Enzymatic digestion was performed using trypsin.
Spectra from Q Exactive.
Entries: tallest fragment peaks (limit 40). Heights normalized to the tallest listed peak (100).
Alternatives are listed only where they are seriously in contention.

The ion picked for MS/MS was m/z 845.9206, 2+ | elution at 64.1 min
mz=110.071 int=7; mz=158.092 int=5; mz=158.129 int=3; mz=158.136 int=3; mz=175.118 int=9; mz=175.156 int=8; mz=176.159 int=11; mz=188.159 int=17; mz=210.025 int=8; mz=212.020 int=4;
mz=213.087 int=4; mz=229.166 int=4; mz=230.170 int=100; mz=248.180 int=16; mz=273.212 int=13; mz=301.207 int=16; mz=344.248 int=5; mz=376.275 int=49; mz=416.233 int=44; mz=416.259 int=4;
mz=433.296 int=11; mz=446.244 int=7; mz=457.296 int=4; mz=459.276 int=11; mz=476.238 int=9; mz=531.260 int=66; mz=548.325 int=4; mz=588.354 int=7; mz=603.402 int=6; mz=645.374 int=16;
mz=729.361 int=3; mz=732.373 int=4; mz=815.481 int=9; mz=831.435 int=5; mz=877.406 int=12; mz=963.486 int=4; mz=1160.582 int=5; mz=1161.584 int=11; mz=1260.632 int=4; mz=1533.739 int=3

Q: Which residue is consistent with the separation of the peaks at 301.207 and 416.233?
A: A gap of 115.026 fits aspartate (D), residue mass 115.027.

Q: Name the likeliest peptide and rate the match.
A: (tmt)-ADDPTMGEGPDK(tmt)
Estimated probability: 0.99

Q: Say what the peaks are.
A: internal DP = 213.087 | cleaved tag = 230.170 | a1 = 273.212 | b1 = 301.207 | y1 = 376.275 | b2 = 416.233 | b3 = 531.260 | y3 = 588.354 | y4 = 645.374 | b5 = 729.361 | y6 = 831.435 | y9 = 1160.582

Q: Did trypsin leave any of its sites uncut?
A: No.

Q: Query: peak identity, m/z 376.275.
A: You are looking at y1 at m/z 376.275, which corresponds to the last residue (K), charge 1+.